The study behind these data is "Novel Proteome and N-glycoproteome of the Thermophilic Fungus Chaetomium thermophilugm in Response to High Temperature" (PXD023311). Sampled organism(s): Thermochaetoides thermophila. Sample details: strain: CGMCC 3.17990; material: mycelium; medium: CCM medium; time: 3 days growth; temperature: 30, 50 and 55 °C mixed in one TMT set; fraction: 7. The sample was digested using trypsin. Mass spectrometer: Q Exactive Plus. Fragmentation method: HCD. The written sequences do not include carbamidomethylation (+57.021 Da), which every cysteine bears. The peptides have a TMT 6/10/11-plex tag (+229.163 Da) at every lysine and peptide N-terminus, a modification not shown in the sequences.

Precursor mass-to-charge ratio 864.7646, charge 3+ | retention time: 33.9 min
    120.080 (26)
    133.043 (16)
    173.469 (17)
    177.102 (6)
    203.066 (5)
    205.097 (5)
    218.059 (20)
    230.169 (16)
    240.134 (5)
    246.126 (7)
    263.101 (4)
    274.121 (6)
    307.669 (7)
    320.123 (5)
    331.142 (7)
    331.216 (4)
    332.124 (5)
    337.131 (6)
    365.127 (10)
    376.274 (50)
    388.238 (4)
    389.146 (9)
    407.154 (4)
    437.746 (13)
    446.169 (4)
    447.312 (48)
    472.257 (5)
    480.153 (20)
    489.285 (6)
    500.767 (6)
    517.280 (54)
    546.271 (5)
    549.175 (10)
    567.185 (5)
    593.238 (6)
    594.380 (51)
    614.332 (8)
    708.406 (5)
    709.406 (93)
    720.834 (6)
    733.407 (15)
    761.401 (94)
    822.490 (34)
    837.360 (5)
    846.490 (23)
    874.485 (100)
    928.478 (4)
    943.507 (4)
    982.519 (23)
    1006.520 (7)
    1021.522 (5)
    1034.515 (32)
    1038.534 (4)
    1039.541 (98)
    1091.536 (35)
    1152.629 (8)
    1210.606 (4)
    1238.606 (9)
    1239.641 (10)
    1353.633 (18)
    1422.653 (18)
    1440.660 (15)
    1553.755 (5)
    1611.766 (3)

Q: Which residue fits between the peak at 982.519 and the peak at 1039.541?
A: The match is glycine (G): gap 57.022, residue mass 57.021.

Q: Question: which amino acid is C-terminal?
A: Lysine [K].

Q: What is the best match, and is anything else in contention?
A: TGEPFICGFDSIGCIDFAK
Conf.: 99%

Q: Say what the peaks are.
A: 120.080 [F immonium], 133.043 [C(cam) immonium], 177.102 [internal GF-CO], 203.066 [internal DS], 205.097 [internal GF], 218.059 [internal CG], 230.169 [tag ion], 246.126 [internal IC-CO], 263.101 [internal FD], 274.121 [internal IC], 320.123 [internal GFD], 331.142 [internal ICG], 331.216 [b1], 365.127 [internal CGF], 376.274 [y1], 388.238 [b2], 389.146 [internal CID], 407.154 [internal GFDS], 446.169 [internal GCID], 447.312 [y2], 480.153 [internal CGFD], 489.285 [a3], 517.280 [b3], 594.380 [y3], 614.332 [b4], 709.406 [y4], 733.407 [a5], 761.401 [b5], 822.490 [y5], 846.490 [a6], 874.485 [b6], 982.519 [y6], 1006.520 [a7], 1021.522 [y7-H2O], 1034.515 [b7], 1039.541 [y7], 1091.536 [b8], 1152.629 [y8], 1210.606 [a9], 1238.606 [b9], 1353.633 [b10], 1422.653 [b11-H2O], 1440.660 [b11], 1553.755 [b12]